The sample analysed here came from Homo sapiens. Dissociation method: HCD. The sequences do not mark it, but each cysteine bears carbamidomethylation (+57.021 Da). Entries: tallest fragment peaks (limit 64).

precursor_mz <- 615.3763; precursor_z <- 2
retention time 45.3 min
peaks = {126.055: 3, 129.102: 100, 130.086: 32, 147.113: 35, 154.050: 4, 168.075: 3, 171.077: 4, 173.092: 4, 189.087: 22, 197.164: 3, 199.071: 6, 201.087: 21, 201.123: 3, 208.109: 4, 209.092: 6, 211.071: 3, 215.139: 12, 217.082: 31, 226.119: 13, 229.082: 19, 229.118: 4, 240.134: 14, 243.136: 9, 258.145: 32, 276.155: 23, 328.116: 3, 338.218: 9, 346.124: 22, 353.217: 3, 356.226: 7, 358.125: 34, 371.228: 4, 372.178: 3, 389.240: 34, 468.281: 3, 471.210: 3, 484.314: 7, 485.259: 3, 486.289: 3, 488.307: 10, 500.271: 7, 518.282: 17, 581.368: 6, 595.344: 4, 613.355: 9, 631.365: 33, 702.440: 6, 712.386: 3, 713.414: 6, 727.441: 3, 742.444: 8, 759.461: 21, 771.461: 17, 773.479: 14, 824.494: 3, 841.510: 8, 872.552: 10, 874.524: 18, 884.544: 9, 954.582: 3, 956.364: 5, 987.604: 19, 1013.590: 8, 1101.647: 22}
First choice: KNLTATLVLEK
Confidence: firm
Modifications: none
Monoisotopic mass: 1228.7391 Da
Precursor mass error: -0.8 ppm
Explained intensity: 49%
Bonds covered: 9 of 10
Source protein: HAUS augmin-like complex subunit 1 (HAUS1, Q96CS2)
Location: 145-155
Protein's organism: Homo sapiens
Measured neutral mass: 1228.738 Da
Residues the ladder does not order: T6-L7
Peak assignments: 147.11 is y1; 276.16 is y2; 389.24 is y3; 488.31 is y4; 702.44 is y6; 773.48 is y7; 874.52 is y8; 987.60 is y9; 1101.65 is y10; 356.23 is b3; 742.44 is b7; 841.51 is b8; 954.58 is b9; 129.10 is y1-H2O; 130.09 is y1-NH3; 258.15 is y2-H2O; 371.23 is y3-H2O; 226.12 is b2-NH3; 338.22 is b3-H2O; 824.49 is b8-NH3